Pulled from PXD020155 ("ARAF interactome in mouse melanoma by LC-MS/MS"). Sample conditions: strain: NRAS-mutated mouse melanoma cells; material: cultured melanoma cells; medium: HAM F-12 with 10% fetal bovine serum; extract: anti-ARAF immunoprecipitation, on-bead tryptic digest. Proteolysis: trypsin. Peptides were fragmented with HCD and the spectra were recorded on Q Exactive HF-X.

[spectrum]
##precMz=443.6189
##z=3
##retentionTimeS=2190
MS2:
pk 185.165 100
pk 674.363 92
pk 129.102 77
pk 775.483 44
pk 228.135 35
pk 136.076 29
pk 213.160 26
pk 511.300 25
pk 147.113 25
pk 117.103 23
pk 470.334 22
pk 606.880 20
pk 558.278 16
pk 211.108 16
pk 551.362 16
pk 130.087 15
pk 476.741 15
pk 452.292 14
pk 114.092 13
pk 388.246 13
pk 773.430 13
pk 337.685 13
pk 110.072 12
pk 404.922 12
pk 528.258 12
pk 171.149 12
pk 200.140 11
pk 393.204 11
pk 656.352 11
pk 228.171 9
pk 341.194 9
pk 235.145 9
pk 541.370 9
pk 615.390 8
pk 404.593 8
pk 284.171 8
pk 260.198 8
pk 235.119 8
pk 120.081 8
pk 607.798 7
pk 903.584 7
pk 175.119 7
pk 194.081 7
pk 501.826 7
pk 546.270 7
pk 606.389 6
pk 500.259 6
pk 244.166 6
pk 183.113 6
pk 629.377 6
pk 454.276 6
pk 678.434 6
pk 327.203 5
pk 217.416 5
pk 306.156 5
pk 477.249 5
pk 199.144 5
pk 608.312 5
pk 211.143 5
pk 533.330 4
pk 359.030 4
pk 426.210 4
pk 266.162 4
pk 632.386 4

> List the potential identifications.
VQVVKPHAPLIK (prob. 99%)

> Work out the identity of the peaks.
110.072: immonium H
129.102: y1-H2O+
130.087: y1-NH3+
147.113: y1+
200.140: a2+
211.108: b2-NH3+
228.135: b2+
260.198: y2+
306.156: PHA internal
327.203: b3+
388.246: y7++
452.292: y8++
470.334: y4+
501.826: y9++
541.370: y5+
551.362: y10++
606.880: y11-NH3++
615.390: y11++
629.377: PHAPLI internal
678.434: y6+
775.483: y7+
903.584: y8+